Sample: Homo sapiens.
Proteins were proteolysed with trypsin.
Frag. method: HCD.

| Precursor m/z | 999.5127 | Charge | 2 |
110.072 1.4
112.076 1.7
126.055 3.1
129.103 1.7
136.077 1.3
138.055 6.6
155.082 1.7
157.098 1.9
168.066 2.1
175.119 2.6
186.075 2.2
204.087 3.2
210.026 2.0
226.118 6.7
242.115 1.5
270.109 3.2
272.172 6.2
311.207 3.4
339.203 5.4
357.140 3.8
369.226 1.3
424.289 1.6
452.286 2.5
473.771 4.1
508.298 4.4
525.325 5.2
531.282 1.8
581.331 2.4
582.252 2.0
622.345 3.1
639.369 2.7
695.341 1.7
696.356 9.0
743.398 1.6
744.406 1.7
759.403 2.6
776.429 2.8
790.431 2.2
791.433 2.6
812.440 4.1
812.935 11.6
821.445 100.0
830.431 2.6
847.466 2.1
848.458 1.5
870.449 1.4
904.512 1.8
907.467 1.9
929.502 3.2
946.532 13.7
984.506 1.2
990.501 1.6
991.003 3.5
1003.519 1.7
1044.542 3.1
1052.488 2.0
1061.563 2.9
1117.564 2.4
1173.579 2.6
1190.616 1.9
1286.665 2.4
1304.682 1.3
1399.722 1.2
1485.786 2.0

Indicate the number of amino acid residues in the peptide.
The peptide has 19 residues.

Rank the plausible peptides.
1. SPGDPGALLEDVAHNPRPR (prob. 99%)

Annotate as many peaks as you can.
y(1) (175.119); y(2) (272.172); y(4) (525.325); y(5) (639.369); y(6) (776.429); y(7) (847.466); y(8) (946.532); y(9) (1061.563); y(9)²⁺ (531.282); y(10) (1190.616); y(13)²⁺ (744.406); y(15)²⁺ (821.445); y(17)²⁺ (907.467); b(3) (242.115); b(4) (357.140); b(7) (582.252); b(8) (695.341); b(11) (1052.488); y(4)-NH3 (508.298); y(5)-NH3 (622.345); y(6)-NH3 (759.403); y(7)-NH3 (830.431); y(8)-NH3 (929.502); y(9)-NH3 (1044.542); y(10)-NH3 (1173.579); y(11)-NH3 (1286.665); y(15)-H2O²⁺ (812.440); y(15)-NH3²⁺ (812.935); y(16)-NH3²⁺ (870.449); a(2) (157.098); precursor-H2O²⁺ (990.501); precursor-NH3²⁺ (991.003); int PG (155.082); int PGA (226.118); int PGD (270.109); int PGAL (339.203); int PGALL (452.286); int PGALLE (581.331); imm(H) (110.072)

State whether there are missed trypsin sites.
The peptide contains none.